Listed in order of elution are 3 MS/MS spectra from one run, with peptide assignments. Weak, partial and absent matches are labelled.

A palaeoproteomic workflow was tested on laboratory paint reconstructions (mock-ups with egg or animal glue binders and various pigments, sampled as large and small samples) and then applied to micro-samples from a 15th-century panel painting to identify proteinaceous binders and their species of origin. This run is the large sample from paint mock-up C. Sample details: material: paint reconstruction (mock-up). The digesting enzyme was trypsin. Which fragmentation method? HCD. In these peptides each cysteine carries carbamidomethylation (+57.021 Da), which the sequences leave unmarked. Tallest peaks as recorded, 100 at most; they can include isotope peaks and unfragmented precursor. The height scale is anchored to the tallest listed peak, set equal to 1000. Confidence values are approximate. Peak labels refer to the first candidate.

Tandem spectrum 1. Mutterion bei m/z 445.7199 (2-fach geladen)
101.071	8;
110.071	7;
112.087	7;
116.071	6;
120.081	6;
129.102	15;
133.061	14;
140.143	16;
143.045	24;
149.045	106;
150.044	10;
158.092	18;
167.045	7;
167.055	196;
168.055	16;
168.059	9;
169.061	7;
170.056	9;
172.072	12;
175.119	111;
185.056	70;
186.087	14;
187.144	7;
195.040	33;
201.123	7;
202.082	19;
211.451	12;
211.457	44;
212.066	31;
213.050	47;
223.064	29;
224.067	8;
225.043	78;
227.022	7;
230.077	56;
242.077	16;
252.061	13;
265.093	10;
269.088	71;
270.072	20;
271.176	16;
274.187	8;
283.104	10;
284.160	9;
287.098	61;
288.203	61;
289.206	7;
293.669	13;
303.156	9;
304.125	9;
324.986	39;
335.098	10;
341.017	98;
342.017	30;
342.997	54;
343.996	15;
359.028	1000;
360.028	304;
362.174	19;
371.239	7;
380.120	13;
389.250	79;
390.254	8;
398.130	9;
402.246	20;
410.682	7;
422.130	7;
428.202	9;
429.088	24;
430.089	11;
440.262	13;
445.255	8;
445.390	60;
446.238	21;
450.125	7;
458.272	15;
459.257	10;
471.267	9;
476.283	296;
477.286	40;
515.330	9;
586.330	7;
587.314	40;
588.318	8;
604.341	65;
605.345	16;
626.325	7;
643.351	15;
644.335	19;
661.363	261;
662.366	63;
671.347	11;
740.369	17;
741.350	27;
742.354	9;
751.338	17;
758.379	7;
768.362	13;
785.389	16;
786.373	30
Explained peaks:
y1: 175.119
y2: 288.203
y3: 389.250
y4: 476.283
y5: 604.341
y6: 661.363
b2: 230.077
b3: 287.098
y1-NH3: 158.092
y2-NH3: 271.176
y3-H2O: 371.239
y4-H2O: 458.272
y4-NH3: 459.257
y5-H2O: 586.330
y5-NH3: 587.314
y5-H2O++: 293.669
y6-H2O: 643.351
y6-NH3: 644.335
y7-NH3: 758.379
b2-H2O: 212.066
b2-NH3: 213.050
b3-H2O: 269.088
b3-NH3: 270.072
b4-NH3: 398.130
a2: 202.082
imm. Q: 101.071
imm. R-NH3: 112.087
y2 M+1: 289.206
y3 M+1: 390.254
y4 M+1: 477.286
y5-NH3 M+1: 588.318
y5 M+1: 605.345
y6 M+1: 662.366
Interpretation: DNGQSTLR (98%)
Modified residues: none | Monoisotopic mass: 889.4254 Da | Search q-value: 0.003 | Source protein: Ig-like domain-containing protein (A0A8V0XAD3) | Precursor neutral mass: 889.425 Da | Order taken from the database: D1-N2

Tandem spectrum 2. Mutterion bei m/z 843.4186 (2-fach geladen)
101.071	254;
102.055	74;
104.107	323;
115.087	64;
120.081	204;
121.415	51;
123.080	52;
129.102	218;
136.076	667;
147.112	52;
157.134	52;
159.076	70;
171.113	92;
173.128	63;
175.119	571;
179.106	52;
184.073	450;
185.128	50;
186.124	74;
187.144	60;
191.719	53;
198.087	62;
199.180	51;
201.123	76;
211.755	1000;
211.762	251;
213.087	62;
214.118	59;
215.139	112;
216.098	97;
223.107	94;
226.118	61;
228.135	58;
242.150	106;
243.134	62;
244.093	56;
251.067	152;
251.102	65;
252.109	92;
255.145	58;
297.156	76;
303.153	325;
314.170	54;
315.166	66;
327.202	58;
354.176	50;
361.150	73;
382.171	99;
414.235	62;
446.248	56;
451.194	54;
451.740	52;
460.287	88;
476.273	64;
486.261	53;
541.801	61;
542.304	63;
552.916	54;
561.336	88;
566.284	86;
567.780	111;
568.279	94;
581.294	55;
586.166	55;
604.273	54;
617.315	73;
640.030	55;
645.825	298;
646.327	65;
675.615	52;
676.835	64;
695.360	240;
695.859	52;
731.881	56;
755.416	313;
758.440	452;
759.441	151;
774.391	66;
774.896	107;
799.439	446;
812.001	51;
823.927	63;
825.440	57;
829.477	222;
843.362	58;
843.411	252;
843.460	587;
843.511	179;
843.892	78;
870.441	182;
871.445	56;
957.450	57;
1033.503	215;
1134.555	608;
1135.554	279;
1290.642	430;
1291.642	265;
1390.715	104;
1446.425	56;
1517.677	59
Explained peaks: none
Interpretation: unknown
Precursor neutral mass: 1684.823 Da

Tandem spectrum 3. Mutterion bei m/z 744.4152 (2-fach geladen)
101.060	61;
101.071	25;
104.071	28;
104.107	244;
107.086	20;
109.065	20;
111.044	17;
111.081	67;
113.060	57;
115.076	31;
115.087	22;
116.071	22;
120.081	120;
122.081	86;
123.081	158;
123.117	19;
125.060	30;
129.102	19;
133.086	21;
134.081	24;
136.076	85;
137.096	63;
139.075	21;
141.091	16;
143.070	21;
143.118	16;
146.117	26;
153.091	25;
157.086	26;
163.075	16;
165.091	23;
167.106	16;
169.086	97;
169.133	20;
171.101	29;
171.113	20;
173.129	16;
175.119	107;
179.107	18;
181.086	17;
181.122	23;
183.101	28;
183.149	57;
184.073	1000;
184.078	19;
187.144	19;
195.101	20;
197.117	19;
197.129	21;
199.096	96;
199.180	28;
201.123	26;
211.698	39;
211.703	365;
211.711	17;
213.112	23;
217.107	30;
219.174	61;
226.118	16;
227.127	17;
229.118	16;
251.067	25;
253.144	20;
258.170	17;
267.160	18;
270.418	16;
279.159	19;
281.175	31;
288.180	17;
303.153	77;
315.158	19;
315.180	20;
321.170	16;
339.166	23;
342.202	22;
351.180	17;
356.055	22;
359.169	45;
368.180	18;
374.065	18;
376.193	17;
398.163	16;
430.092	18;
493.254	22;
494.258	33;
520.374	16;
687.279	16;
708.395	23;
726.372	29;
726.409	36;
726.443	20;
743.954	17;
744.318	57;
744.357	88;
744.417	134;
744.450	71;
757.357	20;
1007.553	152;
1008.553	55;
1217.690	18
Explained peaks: none
Interpretation: none found
Precursor neutral mass: 1486.816 Da